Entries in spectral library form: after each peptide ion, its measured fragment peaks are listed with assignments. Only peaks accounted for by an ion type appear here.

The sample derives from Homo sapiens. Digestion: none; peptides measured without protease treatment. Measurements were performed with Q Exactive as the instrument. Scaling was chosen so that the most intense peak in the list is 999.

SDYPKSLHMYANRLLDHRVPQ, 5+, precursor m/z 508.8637
101.069	120	immonium Q
110.071	285	immonium H
130.049	72	y1-NH3
136.075	877	immonium Y
173.128	75	internal SL-CO
175.071	93	a2
201.123	64	internal SL
203.066	113	b2
226.154	64	internal PK
244.129	90	y2
563.326	84	internal PKSLH
636.359	162	y5
651.350	72	y11-NH3(2+)
1169.606	110	y19(2+)
1318.726	86	y11
1481.791	257	y12
1612.826	136	y13
1749.876	157	y14
2078.097	242	y17
2158.138	301	y18-NH3
2175.156	999	y18
2198.083	195	b18
2338.204	458	y19
Probability correct: 0.99

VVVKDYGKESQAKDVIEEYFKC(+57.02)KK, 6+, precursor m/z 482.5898
102.055	165	immonium E
120.081	459	immonium F
129.102	999	y1-H2O
130.086	60	y1-NH3
136.076	359	immonium Y
147.112	83	y1
171.149	330	a2
199.143	139	b2
435.239	58	y3
710.403	52	y5
873.458	210	y6
984.495	93	y7-H2O
1002.508	106	y7
1113.528	216	y8-H2O
1131.550	241	y8
1244.621	111	y9
1343.709	92	y10
1458.732	102	y11
1547.799	71	b14
1586.815	90	y12
1618.867	215	a15
1646.867	179	b15
1742.910	666	b16-NH3
2187.105	111	y18
2350.160	223	y19
2465.172	209	y20
2575.260	317	y21-H2O
2593.288	476	y21
2675.338	205	y22-NH3
2692.363	955	y22
2791.425	671	y23
Probability correct: 0.99